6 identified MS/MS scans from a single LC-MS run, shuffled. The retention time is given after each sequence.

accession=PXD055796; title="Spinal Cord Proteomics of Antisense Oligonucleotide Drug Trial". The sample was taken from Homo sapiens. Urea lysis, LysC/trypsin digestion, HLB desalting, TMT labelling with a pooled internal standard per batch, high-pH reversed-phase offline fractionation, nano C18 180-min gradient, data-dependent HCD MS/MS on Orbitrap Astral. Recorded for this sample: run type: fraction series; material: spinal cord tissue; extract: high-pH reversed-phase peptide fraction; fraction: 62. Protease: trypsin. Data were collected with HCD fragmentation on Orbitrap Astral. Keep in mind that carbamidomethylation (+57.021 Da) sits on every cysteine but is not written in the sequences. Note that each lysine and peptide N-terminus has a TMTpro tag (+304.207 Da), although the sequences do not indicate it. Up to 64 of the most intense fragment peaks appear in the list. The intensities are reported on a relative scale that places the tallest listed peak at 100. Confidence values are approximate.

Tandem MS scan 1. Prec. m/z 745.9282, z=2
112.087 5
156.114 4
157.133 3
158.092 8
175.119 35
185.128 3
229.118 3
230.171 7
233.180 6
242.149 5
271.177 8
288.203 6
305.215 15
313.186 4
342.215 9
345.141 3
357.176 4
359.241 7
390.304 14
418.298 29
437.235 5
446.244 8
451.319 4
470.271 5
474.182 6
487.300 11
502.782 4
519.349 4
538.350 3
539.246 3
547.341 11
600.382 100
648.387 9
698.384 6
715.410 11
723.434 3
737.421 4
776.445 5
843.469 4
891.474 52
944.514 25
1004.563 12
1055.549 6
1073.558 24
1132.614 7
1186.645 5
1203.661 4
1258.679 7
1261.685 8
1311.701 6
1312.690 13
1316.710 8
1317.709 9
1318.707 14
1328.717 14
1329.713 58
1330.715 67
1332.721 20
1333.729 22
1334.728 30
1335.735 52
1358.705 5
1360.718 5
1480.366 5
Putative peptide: IETQDIQALR
ID confidence: high
Runners-up: none found
Ions assigned: [(112.087, "immonium R-NH3"), (157.133, "int(AL-CO)"), (158.092, "y(1)-NH3"), (175.119, "y(1)"), (185.128, "int(AL)"), (229.118, "int(DI)"), (242.149, "int(IQ)"), (271.177, "y(2)-NH3"), (288.203, "y(2)"), (305.215, "whole tag"), (313.186, "int(IQA)"), (342.215, "y(3)-NH3"), (345.141, "int(TQD)"), (357.176, "int(QDI)"), (359.241, "y(3)"), (390.304, "a(1)"), (418.298, "b(1)"), (470.271, "y(4)-NH3"), (474.182, "int(ETQD)"), (487.300, "y(4)"), (519.349, "a(2)"), (547.341, "b(2)"), (600.382, "y(5)"), (648.387, "b(3)"), (698.384, "y(6)-NH3"), (715.410, "y(6)"), (737.421, "prec-NH3²⁺"), (776.445, "b(4)"), (843.469, "y(7)"), (891.474, "b(5)"), (944.514, "y(8)"), (1004.563, "b(6)"), (1055.549, "y(9)-H2O"), (1073.558, "y(9)"), (1132.614, "b(7)"), (1203.661, "b(8)")]
RT: 5.9 min

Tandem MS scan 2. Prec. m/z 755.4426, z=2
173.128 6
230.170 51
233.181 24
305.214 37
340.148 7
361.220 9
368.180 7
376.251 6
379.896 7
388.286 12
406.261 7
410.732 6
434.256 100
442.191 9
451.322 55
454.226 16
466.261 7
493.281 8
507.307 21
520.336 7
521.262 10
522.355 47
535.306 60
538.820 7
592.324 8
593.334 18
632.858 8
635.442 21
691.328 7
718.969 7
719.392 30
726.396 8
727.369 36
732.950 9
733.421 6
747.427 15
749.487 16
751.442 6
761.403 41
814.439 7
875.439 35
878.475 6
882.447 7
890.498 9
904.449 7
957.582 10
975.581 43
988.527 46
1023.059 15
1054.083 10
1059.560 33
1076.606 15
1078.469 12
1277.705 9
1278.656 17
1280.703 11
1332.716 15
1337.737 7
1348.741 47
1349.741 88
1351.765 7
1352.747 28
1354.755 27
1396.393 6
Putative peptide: ETPENLAK
ID confidence: high
Runners-up: none found
Ions assigned: [(305.214, "whole tag"), (406.261, "a(1)"), (434.256, "b(1)"), (442.191, "int(TPEN)"), (451.322, "y(1)"), (507.307, "a(2)"), (522.355, "y(2)"), (535.306, "b(2)"), (538.820, "y(7)²⁺"), (635.442, "y(3)"), (749.487, "y(4)"), (761.403, "b(4)"), (875.439, "b(5)"), (957.582, "y(6)-H2O"), (975.581, "y(6)"), (988.527, "b(6)"), (1059.560, "b(7)"), (1076.606, "y(7)")]
RT: 3.3 min

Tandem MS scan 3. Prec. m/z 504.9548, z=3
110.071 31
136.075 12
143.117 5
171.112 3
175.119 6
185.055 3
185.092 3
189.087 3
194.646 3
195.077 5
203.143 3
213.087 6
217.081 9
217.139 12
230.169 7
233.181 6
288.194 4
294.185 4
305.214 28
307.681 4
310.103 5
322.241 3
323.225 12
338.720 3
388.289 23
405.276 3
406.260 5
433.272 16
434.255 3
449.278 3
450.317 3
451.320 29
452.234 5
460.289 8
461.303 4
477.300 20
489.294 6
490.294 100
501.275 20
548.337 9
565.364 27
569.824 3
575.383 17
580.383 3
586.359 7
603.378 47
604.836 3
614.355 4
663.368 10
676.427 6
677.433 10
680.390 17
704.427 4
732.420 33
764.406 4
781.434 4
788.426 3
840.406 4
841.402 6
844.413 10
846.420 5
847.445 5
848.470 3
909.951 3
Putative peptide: QGLETDNK
ID confidence: high
Runners-up: none found
Ions assigned: [(143.117, "int(GL-CO)"), (171.112, "int(GL)"), (189.087, "int(TD-CO)"), (217.081, "int(TD)"), (305.214, "whole tag"), (405.276, "a(1)"), (433.272, "b(1)"), (451.320, "y(1)"), (490.294, "b(2)"), (548.337, "y(2)-NH3"), (565.364, "y(2)"), (575.383, "a(3)"), (603.378, "b(3)"), (663.368, "y(3)-NH3"), (680.390, "y(3)"), (704.427, "a(4)"), (732.420, "b(4)"), (764.406, "y(4)-NH3"), (781.434, "y(4)")]
RT: 2.1 min

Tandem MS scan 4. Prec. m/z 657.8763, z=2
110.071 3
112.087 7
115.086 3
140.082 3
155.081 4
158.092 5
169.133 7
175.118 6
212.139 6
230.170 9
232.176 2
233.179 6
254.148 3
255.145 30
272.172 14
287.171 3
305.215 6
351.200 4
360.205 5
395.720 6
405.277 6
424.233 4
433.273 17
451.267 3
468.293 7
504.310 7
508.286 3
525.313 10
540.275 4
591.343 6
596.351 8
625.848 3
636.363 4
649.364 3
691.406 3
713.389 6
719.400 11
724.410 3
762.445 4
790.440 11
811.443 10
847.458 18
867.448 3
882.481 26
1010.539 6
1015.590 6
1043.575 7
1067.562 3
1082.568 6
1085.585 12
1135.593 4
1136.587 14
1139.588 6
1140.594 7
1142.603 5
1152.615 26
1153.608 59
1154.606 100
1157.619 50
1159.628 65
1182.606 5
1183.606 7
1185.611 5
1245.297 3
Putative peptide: QASQAGPVPR
ID confidence: high
Runners-up: none found
Ions assigned: [(112.087, "immonium R-NH3"), (158.092, "y(1)-NH3"), (175.118, "y(1)"), (254.148, "int(GPV)"), (255.145, "y(2)-NH3"), (272.172, "y(2)"), (305.215, "whole tag"), (351.200, "int(GPVP)"), (405.277, "a(1)"), (433.273, "b(1)"), (451.267, "y(4)-NH3"), (468.293, "y(4)"), (504.310, "b(2)"), (508.286, "y(5)-NH3"), (525.313, "y(5)"), (591.343, "b(3)"), (596.351, "y(6)"), (649.364, "prec-NH3²⁺"), (691.406, "a(4)"), (719.400, "b(4)"), (724.410, "y(7)"), (762.445, "a(5)"), (790.440, "b(5)"), (811.443, "y(8)"), (847.458, "b(6)"), (882.481, "y(9)"), (1015.590, "a(8)"), (1043.575, "b(8)")]
RT: 1.6 min

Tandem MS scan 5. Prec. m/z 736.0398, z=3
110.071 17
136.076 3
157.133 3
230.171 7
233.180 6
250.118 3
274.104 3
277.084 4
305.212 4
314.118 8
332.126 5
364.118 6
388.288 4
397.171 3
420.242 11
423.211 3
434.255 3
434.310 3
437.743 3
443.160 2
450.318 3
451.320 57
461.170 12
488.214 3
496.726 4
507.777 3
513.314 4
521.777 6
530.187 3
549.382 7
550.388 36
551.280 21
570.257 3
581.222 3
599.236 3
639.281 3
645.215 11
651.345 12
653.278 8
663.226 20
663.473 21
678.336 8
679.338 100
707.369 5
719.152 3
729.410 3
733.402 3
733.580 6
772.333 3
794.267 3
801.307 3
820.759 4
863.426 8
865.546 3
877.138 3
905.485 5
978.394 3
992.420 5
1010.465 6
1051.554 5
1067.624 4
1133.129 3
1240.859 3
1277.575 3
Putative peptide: DMQPSM[Oxidation]ESDMALVK
ID confidence: high
Runners-up: none found
Ions assigned: [(277.084, "int(M[Oxidation]E)"), (305.212, "whole tag"), (314.118, "int(PSM[Oxidation]-H2O)"), (332.126, "int(PSM[Oxidation])"), (364.118, "int(SM[Oxidation]E)"), (420.242, "b(1)"), (451.320, "y(1)"), (461.170, "int(PSM[Oxidation]E)"), (550.388, "y(2)"), (551.280, "b(2)"), (651.345, "a(3)"), (663.226, "int(PSM[Oxidation]ESD)"), (663.473, "y(3)"), (679.338, "b(3)"), (863.426, "b(5)"), (865.546, "y(5)"), (1010.465, "b(6)"), (1067.624, "y(7)")]
RT: 7.2 min

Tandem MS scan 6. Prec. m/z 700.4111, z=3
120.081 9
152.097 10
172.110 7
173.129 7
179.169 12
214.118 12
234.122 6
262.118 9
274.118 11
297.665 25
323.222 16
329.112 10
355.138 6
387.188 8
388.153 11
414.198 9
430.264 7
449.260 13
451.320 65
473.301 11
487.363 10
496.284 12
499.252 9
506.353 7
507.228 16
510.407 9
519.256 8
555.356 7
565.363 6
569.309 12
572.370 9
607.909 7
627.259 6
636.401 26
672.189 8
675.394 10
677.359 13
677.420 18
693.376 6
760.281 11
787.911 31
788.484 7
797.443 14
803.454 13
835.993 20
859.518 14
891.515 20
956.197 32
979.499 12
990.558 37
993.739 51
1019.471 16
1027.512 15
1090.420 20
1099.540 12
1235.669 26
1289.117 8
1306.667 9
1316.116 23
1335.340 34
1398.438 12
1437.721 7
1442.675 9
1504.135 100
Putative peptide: QELLAMLVNFANK
ID confidence: high
Runners-up: none found
Ions assigned: [(120.081, "immonium F"), (449.260, "y(5)²⁺"), (451.320, "y(1)"), (565.363, "y(2)"), (636.401, "y(3)"), (675.394, "b(3)"), (788.484, "b(4)"), (859.518, "b(5)"), (990.558, "b(6)")]
RT: 16.2 min